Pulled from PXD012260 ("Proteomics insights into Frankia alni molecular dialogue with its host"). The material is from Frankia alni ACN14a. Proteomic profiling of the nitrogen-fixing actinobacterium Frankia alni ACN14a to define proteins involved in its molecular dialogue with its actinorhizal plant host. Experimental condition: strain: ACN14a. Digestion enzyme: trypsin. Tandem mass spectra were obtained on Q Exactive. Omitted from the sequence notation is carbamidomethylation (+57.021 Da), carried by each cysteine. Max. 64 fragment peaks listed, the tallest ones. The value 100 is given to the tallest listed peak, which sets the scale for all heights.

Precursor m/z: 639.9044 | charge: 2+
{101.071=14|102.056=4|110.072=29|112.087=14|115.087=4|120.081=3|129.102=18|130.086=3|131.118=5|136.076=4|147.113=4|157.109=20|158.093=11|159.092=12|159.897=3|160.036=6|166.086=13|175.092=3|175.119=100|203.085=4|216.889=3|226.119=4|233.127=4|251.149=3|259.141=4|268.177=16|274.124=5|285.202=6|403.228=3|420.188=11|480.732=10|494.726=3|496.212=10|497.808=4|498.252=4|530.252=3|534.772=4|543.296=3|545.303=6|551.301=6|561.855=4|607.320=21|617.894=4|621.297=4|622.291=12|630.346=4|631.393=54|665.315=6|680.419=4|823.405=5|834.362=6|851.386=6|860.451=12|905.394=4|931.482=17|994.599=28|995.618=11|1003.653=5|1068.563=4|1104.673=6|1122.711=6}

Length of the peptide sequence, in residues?
Peptide length = 11 residues.

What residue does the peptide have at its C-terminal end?
Residue: arginine (R).

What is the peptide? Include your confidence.
1) RKPQVAPLLTR (99%)

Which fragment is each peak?
* 175.119 = y1
* 994.599 = y9
* 497.808 = y9²⁺
* 1122.711 = y10
* 561.855 = y10²⁺
* 285.202 = b2
* 680.419 = b6
* 1003.653 = b9
* 1104.673 = b10
* 157.109 = y1-H2O
* 158.093 = y1-NH3
* 259.141 = y2-NH3
* 268.177 = b2-NH3
* 631.393 = prec-NH3²⁺
* 226.119 = internal PQ
* 101.071 = imm. Q
* 112.087 = imm. R-NH3